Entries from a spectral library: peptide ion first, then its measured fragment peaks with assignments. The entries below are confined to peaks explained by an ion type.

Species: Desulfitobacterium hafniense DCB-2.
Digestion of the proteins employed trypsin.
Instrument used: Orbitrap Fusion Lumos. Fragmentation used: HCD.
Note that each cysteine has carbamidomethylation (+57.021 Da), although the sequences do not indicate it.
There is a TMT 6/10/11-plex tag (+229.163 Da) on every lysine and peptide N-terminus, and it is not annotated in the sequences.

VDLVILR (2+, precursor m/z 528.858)
  157.110:4 y1-H2O
  158.094:17 y1-NH3
  175.120:87 y1
  199.182:8 int(IL-CO)
  201.125:5 int(DL-CO)
  213.161:4 int(LV)
  227.177:7 int(IL)
  229.120:10 int(DL)
  230.172:61 whole tag
  271.179:20 y2-NH3
  288.205:7 y2
  301.246:13 a1
  326.246:5 int(LVI)
  328.189:14 int(DLV)
  329.242:10 b1
  384.264:7 y3-NH3
  401.289:6 y3
  416.274:44 a2
  441.275:5 int(DLVI)
  444.270:66 b2
  500.359:4 y4
  557.354:71 b3
  613.444:57 y5
  628.428:10 a4
  656.423:100 b4
  728.471:20 y6
  769.508:49 b5
Certainty: very strong, 99%

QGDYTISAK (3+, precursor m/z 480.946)
  136.077:24 immonium Y
  159.078:2 int(SA)
  173.130:2 int(IS-CO)
  183.114:3 int(IS-H2O)
  201.125:2 int(IS)
  230.172:23 whole tag
  330.237:4 a1
  358.232:11 b1
  359.253:1 y1-NH3
  376.279:52 y1
  398.227:1 b2-NH3
  415.254:6 b2
  447.317:37 y2
  513.256:2 b3-NH3
  516.339:4 y3-H2O
  530.282:100 b3
  534.350:97 y3
  629.424:1 y4-H2O
  647.435:12 y4
  665.352:11 a4
  693.347:45 b4
  766.400:16 a5
  776.384:37 b5-H2O
  794.395:36 b5
  976.501:1 b7-H2O
Certainty: very strong, 99%

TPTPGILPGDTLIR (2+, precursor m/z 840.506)
  158.094:25 y1-NH3
  175.121:100 y1
  230.172:66 whole tag
  268.168:19 int(PGI)
  270.111:15 int(PGD)
  303.226:38 a1
  331.221:47 b1
  371.160:8 int(PGDT)
  484.245:11 int(PGDTL)
  502.340:65 y4
  529.324:13 b3
  683.400:11 b5
  754.416:10 y7-NH3
  768.489:13 a6
  771.443:36 y7
  796.484:16 b6
  884.528:11 y8
  909.568:19 b7
  1054.635:11 y10
  1151.688:48 y11
  1331.776:7 y13-H2O
  1349.788:63 y13
Certainty: very strong, 99%